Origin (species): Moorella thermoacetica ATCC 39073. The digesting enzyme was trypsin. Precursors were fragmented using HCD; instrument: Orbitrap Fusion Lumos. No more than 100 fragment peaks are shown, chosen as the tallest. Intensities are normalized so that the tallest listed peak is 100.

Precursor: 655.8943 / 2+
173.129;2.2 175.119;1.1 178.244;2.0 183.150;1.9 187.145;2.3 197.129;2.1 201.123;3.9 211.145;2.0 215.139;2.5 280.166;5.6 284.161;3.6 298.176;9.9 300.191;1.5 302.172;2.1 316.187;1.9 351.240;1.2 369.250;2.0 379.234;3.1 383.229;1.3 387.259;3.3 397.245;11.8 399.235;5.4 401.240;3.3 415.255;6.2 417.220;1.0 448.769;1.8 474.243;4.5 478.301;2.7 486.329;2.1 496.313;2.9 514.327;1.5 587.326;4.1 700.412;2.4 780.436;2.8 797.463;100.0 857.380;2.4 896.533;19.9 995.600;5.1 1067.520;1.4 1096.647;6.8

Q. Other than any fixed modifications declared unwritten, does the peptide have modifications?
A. The answer is no.

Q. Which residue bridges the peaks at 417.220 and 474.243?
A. The separation is 57.023, consistent with glycine (G) at residue mass 57.021.

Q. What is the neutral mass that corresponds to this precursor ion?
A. 1309.774 Da, from (m/z − 1.00728) × 2.

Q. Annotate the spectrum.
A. 173.129 -> int. TV-CO, 175.119 -> y1, 183.150 -> int. PI-CO, 187.145 -> a2, 197.129 -> b2-H2O, 201.123 -> int. TV, 211.145 -> int. PI, 215.139 -> b2, 284.161 -> int. TTV-H2O, 298.176 -> b3-H2O, 300.191 -> int. TVV, 302.172 -> int. TTV, 316.187 -> b3, 387.259 -> a4, 397.245 -> b4-H2O, 399.235 -> y8^2, 401.240 -> int. TTVV, 415.255 -> b4, 417.220 -> y4, 448.769 -> y9^2, 474.243 -> y5, 486.329 -> a5, 496.313 -> b5-H2O, 514.327 -> b5, 587.326 -> y6, 700.412 -> y7, 780.436 -> y8-NH3, 797.463 -> y8, 896.533 -> y9, 995.600 -> y10, 1096.647 -> y11

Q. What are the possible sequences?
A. LTTVVPIIGGGQR
Match probability: 0.99

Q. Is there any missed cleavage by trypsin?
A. Count: 0.

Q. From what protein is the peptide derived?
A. Global transcriptional regulator CodY (codY, Q2RJP4), residues 114 to 126 (shared; other genes: 1).

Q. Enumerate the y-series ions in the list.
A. y1, y4, y5, y6, y7, y8, y9, y10 and y11.

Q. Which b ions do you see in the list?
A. b2, b3, b4 and b5.